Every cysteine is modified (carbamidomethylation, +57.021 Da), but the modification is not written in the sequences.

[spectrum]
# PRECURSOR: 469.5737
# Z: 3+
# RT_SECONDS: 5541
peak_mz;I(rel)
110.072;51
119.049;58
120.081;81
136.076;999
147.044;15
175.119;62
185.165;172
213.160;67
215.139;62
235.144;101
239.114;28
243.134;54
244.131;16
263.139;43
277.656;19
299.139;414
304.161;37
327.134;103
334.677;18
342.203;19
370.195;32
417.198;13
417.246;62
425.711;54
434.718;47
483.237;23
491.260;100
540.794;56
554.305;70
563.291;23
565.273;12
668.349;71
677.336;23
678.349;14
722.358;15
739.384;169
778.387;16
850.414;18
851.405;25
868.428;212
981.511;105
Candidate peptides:
1. YYVLEANHLER (99%)
Elemental formula: C64H95N17O19
Precursor mass error: +0.2 ppm
Matched intensity: 91%
Backbone bonds with an ion: 9 of 10
From protein: Bifunctional DNA-directed RNA polymerase subunit beta-beta' (rpoBC, O25806)
Organism: Helicobacter pylori
Measured neutral mass: 1405.699 Da
Peak identities:
110.072	immonium H
136.076	immonium Y
175.119	y1
185.165	internal VL-28
213.160	internal VL
215.139	internal LE-28
235.144	internal YV-28
243.134	internal LE
263.139	internal YV
277.656	y4^2
299.139	a2
304.161	y2
327.134	b2
334.677	y5^2
342.203	internal VLE
370.195	y6^2
417.246	y3
425.711	y7-18^2
434.718	y7^2
491.260	y8^2
540.794	y9^2
554.305	y4
668.349	y5
722.358	y6-17
739.384	y6
850.414	y7-18
851.405	y7-17
868.428	y7
981.511	y8

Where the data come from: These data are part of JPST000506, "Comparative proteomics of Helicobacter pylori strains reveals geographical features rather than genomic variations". Sample details: organism: Helicobacter pylori. Protease used: trypsin.